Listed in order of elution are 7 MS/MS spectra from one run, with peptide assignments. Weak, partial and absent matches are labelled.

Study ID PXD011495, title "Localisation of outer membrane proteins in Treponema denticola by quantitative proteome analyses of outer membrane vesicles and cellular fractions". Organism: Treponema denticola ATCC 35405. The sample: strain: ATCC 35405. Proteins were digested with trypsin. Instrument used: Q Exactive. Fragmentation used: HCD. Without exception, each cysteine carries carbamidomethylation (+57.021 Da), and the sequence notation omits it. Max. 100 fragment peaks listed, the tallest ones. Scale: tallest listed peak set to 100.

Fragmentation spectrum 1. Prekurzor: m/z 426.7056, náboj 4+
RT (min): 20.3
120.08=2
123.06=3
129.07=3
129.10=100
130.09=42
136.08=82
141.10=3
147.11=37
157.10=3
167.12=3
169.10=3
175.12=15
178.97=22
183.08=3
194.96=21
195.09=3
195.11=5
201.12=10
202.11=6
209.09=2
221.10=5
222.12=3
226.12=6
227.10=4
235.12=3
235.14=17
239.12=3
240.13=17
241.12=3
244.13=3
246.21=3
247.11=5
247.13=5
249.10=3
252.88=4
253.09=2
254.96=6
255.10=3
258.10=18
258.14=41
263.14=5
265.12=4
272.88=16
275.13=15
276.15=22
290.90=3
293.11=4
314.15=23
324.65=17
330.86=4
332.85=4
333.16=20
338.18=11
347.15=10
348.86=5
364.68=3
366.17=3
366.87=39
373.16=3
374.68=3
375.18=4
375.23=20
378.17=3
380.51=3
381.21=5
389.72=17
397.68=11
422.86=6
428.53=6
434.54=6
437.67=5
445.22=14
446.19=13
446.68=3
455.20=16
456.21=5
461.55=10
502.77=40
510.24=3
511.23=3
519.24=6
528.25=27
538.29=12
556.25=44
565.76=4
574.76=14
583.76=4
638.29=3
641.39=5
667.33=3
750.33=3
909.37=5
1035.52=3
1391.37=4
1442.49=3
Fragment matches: [(147.11, "y(1) +K"), (276.15, "y(2) +E"), (375.23, "y(3) +V"), (538.29, "y(4) +Y"), (667.33, "y(5) +E"), (314.15, "b(2) +(+42.01)-RD"), (556.25, "b(4) +NQ"), (347.15, "b(5)++ +H"), (397.68, "b(6)++ +T"), (909.37, "b(7) +D"), (455.20, "b(7)++"), (519.24, "b(8)++ +K"), (583.76, "b(9)++ +E"), (129.10, "y(1)-H2O"), (130.09, "y(1)-NH3"), (258.14, "y(2)-H2O"), (446.19, "b(7)-H2O++"), (446.68, "b(7)-NH3++"), (510.24, "b(8)-H2O++"), (574.76, "b(9)-H2O++"), (528.25, "a(4)"), (136.08, "imm(Y)")]
ID: (+42.01)-RDNQHTDKEYVEK
ID confidence: leaning, 75%
Could also be: none close

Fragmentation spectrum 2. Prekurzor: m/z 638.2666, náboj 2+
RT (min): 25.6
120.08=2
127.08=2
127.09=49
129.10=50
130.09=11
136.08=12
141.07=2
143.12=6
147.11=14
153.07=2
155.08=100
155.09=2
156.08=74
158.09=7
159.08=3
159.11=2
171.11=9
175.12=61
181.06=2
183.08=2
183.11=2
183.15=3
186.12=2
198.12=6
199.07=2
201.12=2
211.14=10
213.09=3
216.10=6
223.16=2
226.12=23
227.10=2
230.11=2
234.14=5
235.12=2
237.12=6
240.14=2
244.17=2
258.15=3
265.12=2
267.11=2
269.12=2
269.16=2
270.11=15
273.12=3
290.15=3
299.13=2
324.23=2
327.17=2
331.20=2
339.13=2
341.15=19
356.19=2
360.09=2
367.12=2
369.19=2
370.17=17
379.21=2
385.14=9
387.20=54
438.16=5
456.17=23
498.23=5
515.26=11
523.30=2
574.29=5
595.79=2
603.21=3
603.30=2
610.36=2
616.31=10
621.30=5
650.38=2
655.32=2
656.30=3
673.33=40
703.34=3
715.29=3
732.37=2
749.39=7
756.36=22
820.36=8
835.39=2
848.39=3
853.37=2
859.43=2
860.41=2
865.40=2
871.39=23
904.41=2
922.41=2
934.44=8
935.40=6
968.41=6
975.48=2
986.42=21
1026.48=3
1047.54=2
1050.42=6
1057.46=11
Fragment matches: [(175.12, "y(1) +R"), (290.15, "y(2) +D"), (387.20, "y(3) +P"), (515.26, "y(4) +Q"), (616.31, "y(5) +T"), (673.33, "y(6) +G"), (820.36, "y(7) +M(+15.99)"), (935.40, "y(8) +D"), (1050.42, "y(9) +D"), (155.08, "b(2) +(+26.02)-AG"), (226.12, "b(3) +A"), (341.15, "b(4) +D"), (456.17, "b(5) +D"), (603.21, "b(6) +M(+15.99)"), (158.09, "y(1)-NH3"), (273.12, "y(2)-NH3"), (369.19, "y(3)-H2O"), (370.17, "y(3)-NH3"), (498.23, "y(4)-NH3"), (655.32, "y(6)-H2O"), (656.30, "y(6)-NH3"), (756.36, "y(7)-CH4SO"), (871.39, "y(8)-CH4SO"), (986.42, "y(9)-CH4SO"), (1057.46, "y(10)-CH4SO"), (438.16, "b(5)-H2O"), (127.09, "a(2)"), (198.12, "a(3)"), (141.07, "int GT-H2O"), (159.08, "int GT"), (213.09, "int PD"), (230.11, "int TQ"), (327.17, "int TQP")]
ID: (+26.02)-AGADDM(+15.99)GTQPDR
ID confidence: fairly confident, 90%
Could also be: none close
Modified residues: an acetaldehyde adduct on the N-terminus and oxidation on M6 | Calculated monoisotopic mass: 1274.5197 Da | Error: -0.8 ppm | Order not shown by the fragments: A1-G2

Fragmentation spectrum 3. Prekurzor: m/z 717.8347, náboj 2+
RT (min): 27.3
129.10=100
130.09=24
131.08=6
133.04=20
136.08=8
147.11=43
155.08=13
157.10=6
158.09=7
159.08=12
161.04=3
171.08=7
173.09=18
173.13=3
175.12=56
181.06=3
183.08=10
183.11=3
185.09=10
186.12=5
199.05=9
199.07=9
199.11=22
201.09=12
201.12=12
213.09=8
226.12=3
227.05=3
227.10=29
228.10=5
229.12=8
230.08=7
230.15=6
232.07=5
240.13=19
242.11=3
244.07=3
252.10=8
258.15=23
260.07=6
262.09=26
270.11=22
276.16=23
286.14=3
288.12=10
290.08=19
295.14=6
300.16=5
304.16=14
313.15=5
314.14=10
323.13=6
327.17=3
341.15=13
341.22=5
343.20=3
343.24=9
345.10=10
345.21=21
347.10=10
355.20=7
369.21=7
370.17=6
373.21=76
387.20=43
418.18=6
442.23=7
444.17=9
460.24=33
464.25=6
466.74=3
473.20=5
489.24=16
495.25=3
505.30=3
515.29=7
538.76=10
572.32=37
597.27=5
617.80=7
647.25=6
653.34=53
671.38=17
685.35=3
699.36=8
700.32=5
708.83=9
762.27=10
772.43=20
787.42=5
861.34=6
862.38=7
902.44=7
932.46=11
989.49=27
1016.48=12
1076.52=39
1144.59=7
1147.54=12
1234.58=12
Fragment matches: [(147.11, "y(1) +K"), (276.16, "y(2) +E"), (373.21, "y(3) +P"), (460.24, "y(4) +S"), (787.42, "y(7) +DVL"), (1016.48, "y(9) +ND"), (1144.59, "y(10) +K"), (290.08, "b(2) +CE"), (418.18, "b(3) +K"), (647.25, "b(5) +ND"), (762.27, "b(6) +D"), (861.34, "b(7) +V"), (129.10, "y(1)-H2O"), (130.09, "y(1)-NH3"), (258.15, "y(2)-H2O"), (355.20, "y(3)-H2O"), (442.23, "y(4)-H2O"), (133.04, "a(1)"), (262.09, "a(2)"), (314.14, "int SPE"), (345.10, "int NDD"), (444.17, "int NDDV"), (473.20, "int KNDD")]
ID: CEKNDDVLSPEK with an M+1 precursor
ID confidence: confident, 99%
Could also be: none close
Modified residues: only the fixed ones | Calculated monoisotopic mass: 1432.6504 Da | Order not shown by the fragments: C1-E2, N4-D5

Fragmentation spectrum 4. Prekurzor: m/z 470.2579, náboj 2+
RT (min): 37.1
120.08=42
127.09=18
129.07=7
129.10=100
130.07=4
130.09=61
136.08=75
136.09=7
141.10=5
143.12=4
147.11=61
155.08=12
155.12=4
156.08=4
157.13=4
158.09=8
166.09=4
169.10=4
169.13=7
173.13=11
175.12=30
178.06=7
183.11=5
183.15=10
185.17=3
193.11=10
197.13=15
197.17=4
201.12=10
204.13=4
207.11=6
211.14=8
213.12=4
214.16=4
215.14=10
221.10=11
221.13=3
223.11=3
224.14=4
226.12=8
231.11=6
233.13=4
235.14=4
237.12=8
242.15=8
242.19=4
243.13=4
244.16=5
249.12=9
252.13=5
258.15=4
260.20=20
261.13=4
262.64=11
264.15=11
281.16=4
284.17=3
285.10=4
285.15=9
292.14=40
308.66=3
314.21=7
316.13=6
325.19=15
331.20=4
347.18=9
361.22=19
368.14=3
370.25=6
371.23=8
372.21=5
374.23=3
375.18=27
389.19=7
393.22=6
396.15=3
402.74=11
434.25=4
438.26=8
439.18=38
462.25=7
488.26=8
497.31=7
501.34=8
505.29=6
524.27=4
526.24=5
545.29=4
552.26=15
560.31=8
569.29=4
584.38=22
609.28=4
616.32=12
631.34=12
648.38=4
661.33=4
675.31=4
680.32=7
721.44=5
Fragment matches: [(147.11, "y(1) +K"), (260.20, "y(2) +I"), (501.34, "y(4) +IQ"), (648.38, "y(5) +M(+15.99)"), (393.22, "y(6)++ +H"), (155.08, "b(2) +(+26.02)-AG"), (292.14, "b(3) +H"), (439.18, "b(4) +M(+15.99)"), (552.26, "b(5) +I"), (680.32, "b(6) +Q"), (129.10, "y(1)-H2O"), (130.09, "y(1)-NH3"), (242.19, "y(2)-H2O"), (370.25, "y(3)-H2O"), (371.23, "y(3)-NH3"), (584.38, "y(5)-CH4SO"), (361.22, "y(6)-CH4SO++"), (375.18, "b(4)-CH4SO"), (488.26, "b(5)-CH4SO"), (616.32, "b(6)-CH4SO"), (127.09, "a(2)"), (264.15, "a(3)"), (524.27, "a(5)"), (438.26, "parent-CH4SO++"), (389.19, "int M(+15.99)IQ")]
ID: (+26.02)-AGHM(+15.99)IQIK
ID confidence: fairly confident, 90%
Could also be: none close
Modified residues: an acetaldehyde adduct on the N-terminus and oxidation on M4 | Calculated monoisotopic mass: 938.5008 Da | Error: +0.5 ppm | Order not shown by the fragments: A1-G2

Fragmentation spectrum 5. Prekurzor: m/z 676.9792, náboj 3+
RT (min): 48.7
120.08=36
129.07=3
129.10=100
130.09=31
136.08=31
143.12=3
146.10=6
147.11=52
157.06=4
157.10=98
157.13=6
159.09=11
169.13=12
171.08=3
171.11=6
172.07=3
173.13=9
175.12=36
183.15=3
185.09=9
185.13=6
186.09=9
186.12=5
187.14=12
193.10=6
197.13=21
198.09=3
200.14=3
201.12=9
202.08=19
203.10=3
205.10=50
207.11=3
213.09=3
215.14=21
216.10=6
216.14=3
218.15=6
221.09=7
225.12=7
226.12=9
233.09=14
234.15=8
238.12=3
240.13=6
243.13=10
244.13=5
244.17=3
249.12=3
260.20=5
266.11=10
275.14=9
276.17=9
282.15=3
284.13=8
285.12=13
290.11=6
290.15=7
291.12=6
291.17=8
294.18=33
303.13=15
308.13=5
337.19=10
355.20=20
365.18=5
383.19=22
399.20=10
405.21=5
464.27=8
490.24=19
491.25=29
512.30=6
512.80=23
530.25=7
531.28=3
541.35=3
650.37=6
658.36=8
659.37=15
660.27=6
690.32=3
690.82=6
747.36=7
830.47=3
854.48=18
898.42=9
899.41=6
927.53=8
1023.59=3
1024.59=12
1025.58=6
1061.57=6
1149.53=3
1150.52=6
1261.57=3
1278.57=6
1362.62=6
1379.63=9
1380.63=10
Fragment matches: [(147.11, "y(1) +K"), (234.15, "y(2) +S"), (291.17, "y(3) +G"), (405.21, "y(4) +N"), (1149.53, "y(10)"), (1278.57, "y(11) +E"), (1379.63, "y(12) +T"), (690.32, "y(12)++"), (233.09, "b(2) +TM"), (129.10, "y(1)-H2O"), (130.09, "y(1)-NH3"), (1362.62, "y(12)-NH3"), (205.10, "a(2)"), (690.82, "y(12)++ isotope"), (1380.63, "y(12) isotope")]
ID: TMSNTLTEAMREQENGSK with an M+2 precursor
ID confidence: fairly confident, 85%
Could also be: none close
Modified residues: none | Calculated monoisotopic mass: 2025.9096 Da | Order not shown by the fragments: T1-M2, S3-L6, A9-E14

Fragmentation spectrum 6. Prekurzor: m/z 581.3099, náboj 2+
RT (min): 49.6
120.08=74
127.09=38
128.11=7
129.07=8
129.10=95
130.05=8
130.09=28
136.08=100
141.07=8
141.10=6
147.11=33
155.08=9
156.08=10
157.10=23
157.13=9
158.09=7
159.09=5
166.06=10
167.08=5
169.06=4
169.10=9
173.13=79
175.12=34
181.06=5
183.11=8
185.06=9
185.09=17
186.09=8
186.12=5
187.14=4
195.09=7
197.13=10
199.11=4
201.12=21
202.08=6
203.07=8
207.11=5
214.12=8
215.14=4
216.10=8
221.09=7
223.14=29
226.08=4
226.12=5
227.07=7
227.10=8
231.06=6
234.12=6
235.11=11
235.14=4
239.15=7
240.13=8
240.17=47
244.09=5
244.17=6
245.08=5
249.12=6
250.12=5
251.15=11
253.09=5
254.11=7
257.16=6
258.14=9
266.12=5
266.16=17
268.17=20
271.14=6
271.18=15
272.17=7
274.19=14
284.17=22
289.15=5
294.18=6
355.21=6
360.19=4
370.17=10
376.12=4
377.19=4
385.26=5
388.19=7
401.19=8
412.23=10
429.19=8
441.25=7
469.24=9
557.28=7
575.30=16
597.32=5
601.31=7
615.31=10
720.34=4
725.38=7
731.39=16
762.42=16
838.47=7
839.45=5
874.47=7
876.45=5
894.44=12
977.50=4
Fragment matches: [(147.11, "y(1) +K"), (284.17, "y(2) +H"), (355.21, "y(3) +A"), (412.23, "y(4) +G"), (575.30, "y(5) +Y"), (731.39, "y(7) +GV"), (894.44, "y(8) +Y"), (155.08, "b(1) +(+26.02)-Q"), (268.17, "b(2) +L"), (129.10, "y(1)-H2O"), (130.09, "y(1)-NH3"), (266.16, "y(2)-H2O"), (127.09, "a(1)"), (240.17, "a(2)"), (266.12, "int GAH"), (429.19, "int YGAH"), (136.08, "imm(Y)")]
ID: (+26.02)-QLYGVYGAHK
ID confidence: fairly confident, 90%
Could also be: none close
Modified residues: an acetaldehyde adduct on the N-terminus | Calculated monoisotopic mass: 1160.5978 Da | Error: +6.4 ppm | Order not shown by the fragments: G4-V5

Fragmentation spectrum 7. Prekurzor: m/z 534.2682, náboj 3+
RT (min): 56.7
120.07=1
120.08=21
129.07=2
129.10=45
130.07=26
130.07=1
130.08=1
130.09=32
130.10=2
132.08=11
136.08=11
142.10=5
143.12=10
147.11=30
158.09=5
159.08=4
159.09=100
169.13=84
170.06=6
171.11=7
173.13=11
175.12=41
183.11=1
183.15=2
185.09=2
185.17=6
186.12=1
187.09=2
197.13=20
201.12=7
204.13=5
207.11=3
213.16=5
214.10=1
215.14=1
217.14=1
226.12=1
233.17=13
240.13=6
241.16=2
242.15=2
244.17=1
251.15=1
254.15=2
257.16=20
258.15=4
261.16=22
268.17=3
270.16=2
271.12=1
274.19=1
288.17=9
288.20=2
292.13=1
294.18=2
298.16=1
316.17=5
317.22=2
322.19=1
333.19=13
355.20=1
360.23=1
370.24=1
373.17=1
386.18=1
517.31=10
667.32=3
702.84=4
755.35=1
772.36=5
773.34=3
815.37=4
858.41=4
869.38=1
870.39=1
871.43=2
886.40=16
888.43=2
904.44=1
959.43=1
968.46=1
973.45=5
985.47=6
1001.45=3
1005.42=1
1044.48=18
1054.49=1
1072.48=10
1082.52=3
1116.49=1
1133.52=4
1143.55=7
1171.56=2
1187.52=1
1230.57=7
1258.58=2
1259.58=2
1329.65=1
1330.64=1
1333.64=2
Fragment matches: [(147.11, "y(1) +K"), (333.19, "y(2) +W"), (904.44, "y(6)"), (1133.52, "y(8) +ND"), (1333.64, "y(10) +SL"), (667.32, "y(10)++"), (702.84, "y(11)++ +A"), (197.13, "b(2) +PV"), (268.17, "b(3) +A"), (355.20, "b(4) +S"), (1082.52, "b(10)"), (129.10, "y(1)-H2O"), (130.09, "y(1)-NH3"), (316.17, "y(2)-NH3"), (1001.45, "y(7)-H2O"), (1116.49, "y(8)-NH3"), (169.13, "a(2)"), (143.12, "int VA-CO"), (159.08, "int AS"), (171.11, "int VA"), (173.13, "int SL-CO"), (183.11, "int SL-H2O"), (201.12, "int SL"), (240.13, "int VAS-H2O"), (258.15, "int VAS"), (386.18, "int NDR"), (159.09, "imm(W)")]
ID: PVASLNDRDNWWK
ID confidence: confident, 99%
Could also be: none close
Modified residues: none | Calculated monoisotopic mass: 1599.7794 Da | Error: +2.1 ppm | Order not shown by the fragments: P1-V2, N6-D7, R8-N10